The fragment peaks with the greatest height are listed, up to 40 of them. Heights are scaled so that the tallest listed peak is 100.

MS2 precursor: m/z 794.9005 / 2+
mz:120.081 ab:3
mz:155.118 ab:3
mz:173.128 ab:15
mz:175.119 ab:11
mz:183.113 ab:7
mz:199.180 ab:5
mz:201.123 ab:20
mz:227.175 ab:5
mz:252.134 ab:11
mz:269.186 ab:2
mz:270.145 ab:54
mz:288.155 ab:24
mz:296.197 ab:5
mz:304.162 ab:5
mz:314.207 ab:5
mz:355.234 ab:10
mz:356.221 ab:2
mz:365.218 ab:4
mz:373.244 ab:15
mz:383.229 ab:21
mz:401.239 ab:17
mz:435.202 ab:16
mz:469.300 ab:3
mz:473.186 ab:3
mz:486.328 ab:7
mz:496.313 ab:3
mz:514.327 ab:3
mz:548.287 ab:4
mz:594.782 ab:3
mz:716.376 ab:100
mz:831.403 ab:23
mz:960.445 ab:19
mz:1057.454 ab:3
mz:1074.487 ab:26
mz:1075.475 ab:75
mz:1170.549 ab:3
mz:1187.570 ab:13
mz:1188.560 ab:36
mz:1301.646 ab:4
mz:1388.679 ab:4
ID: LSSLLN(+0.98)EDPAIMER (firm, 99%)
Chemical formula: C67H113N17O25S
Calculated monoisotopic mass: 1587.7814 Da
Error: +3.2 ppm
Backbone bonds with an ion: 11 of 13
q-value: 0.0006
Stretches of unproven order: L1-S2, P9-A10
Fragment assignments: y6 at 716.38; y9 at 1075.48; b3-H2O at 270.15; y10 at 1188.56; b3 at 288.16; y7 at 831.40; b4-H2O at 383.23; b2 at 201.12; y8 at 960.45; b4 at 401.24; y3 at 435.20; a2 at 173.13; a4 at 373.24; y1 at 175.12; a5 at 486.33; b2-H2O at 183.11; int(LL) at 227.18; y2 at 304.16; int(SLL) at 314.21; int(LL-CO) at 199.18; int(SLL-H2O) at 296.20; y12 at 1388.68; y11 at 1301.65; y4 at 548.29; b5-H2O at 496.31; y10-H2O at 1170.55; y9-H2O at 1057.45; int(LN(+0.98)ED) at 473.19; y10 2+ at 594.78; b5 at 514.33

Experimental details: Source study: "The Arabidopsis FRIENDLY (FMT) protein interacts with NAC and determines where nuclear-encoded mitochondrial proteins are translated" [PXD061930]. The analysed material came from Arabidopsis thaliana. The study asks which proteins are near the Arabidopsis FRIENDLY (FMT) protein during translation, using TurboID proximity labelling. Seedlings expressing Turbo-FMT or the Turbo-YFP control were labelled with biotin, with or without prior cycloheximide to block translation. Biotinylated proteins were purified and identified by LC-MS/MS. Recorded for this sample: material: seedlings; time: 8 days growth, 6 h biotin labelling; medium: liquid medium; extract: streptavidin-purified biotinylated proteins, on-bead trypsin digest. Proteins were subjected to digestion with trypsin. The data come from Q Exactive Plus.